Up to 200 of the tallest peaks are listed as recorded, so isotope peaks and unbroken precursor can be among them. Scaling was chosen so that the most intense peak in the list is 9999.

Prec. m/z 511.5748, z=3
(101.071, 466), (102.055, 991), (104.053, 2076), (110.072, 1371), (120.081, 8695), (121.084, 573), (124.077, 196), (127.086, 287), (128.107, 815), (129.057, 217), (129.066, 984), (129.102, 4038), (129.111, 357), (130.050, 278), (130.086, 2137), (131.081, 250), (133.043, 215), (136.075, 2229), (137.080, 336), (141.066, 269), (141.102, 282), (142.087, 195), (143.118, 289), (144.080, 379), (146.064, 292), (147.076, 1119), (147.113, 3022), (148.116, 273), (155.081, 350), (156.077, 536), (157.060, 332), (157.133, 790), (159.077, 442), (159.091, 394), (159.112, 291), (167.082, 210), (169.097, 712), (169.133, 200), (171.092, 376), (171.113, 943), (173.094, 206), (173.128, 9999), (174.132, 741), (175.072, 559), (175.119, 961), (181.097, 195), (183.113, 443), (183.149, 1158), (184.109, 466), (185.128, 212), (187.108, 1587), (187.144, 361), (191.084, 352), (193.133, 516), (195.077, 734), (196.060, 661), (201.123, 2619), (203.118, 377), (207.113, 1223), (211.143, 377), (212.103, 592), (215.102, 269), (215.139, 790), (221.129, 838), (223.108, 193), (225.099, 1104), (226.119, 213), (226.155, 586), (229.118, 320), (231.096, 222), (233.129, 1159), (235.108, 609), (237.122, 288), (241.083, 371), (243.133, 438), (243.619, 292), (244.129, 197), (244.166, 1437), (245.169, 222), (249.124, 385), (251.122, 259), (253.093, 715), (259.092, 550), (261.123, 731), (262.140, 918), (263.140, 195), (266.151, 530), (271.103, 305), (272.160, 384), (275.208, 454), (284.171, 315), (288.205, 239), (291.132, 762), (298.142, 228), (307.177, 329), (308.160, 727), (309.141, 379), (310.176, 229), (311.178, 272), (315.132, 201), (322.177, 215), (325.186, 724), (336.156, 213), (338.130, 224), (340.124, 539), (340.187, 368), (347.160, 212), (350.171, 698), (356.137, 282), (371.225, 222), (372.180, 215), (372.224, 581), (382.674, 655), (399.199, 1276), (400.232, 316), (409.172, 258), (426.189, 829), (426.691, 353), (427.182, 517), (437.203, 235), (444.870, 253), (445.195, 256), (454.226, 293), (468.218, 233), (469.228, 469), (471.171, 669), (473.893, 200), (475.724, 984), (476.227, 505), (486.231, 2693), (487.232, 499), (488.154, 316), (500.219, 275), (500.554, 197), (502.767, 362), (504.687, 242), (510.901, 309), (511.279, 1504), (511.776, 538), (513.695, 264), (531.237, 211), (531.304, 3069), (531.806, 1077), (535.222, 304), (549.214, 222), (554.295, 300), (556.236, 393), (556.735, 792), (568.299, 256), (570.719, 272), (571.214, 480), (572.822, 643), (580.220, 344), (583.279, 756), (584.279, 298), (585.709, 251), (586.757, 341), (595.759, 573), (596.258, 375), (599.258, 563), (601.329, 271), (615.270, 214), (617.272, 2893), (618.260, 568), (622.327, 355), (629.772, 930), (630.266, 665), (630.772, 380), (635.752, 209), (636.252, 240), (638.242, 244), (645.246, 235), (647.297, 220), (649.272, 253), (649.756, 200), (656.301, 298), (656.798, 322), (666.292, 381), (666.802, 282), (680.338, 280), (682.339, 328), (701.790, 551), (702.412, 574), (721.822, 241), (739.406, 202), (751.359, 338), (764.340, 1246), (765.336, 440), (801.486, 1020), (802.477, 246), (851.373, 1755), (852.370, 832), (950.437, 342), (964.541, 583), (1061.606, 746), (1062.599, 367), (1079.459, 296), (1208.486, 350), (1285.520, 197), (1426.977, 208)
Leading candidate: NPIEEVSFMSHDK - 99%
PTMs: none
Calculated mass: 1531.6977 Da
Precursor mass error: +3.2 ppm
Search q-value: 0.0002
Protein: C3/C5 convertase (LOC106602980, A0A1S3RH23)
Residues: 620-632
Taxon: Salmo salar
Observed mass: 1531.703 Da
Order taken from the database: N1-P2
Peak annotations: 102.06 is immonium E; 104.05 is immonium M; 110.07 is immonium H; 120.08 is immonium F; 121.08 is immonium F 13C; 129.10 is y1-H2O; 130.09 is y1-NH3; 147.11 is y1; 148.12 is y1 13C; 184.11 is a2; 195.08 is b2-NH3; 212.10 is b2; 235.11 is y4-NH3++; 243.62 is y4++; 244.13 is y2-H2O; 262.14 is y2; 307.18 is b3-H2O; 308.16 is b3-NH3; 309.14 is y5++; 322.18 is internal PIE-H2O; 325.19 is b3; 338.13 is internal MSH-H2O; 340.12 is internal SHD; 340.19 is internal PIE; 356.14 is internal MSH; 372.18 is internal IEE; 382.67 is y6++; 399.20 is y3; 426.19 is y7++; 426.69 is y7++ 13C; 437.20 is b4-NH3; 445.20 is internal EEVS; 454.23 is b4; 468.22 is y4-H2O; 469.23 is internal PIEE; 475.72 is y8++; 476.23 is y8++ 13C; 486.23 is y4; 487.23 is y4 13C; 531.24 is y9-H2O++; 568.30 is internal PIEEV; 595.76 is y10-H2O++; 596.26 is y10-H2O++ 13C; 599.26 is y5-H2O; 617.27 is y5; 682.34 is b6; 751.36 is b7-H2O; 764.34 is y6; 851.37 is y7; 852.37 is y7 13C; 950.44 is y8

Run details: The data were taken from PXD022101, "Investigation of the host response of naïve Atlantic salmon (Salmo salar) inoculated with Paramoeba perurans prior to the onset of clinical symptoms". The analysed material came from Salmo salar. Sample details: material: blood serum. enzyme=trypsin. Fragmentation by HCD; spectra measured on Q Exactive.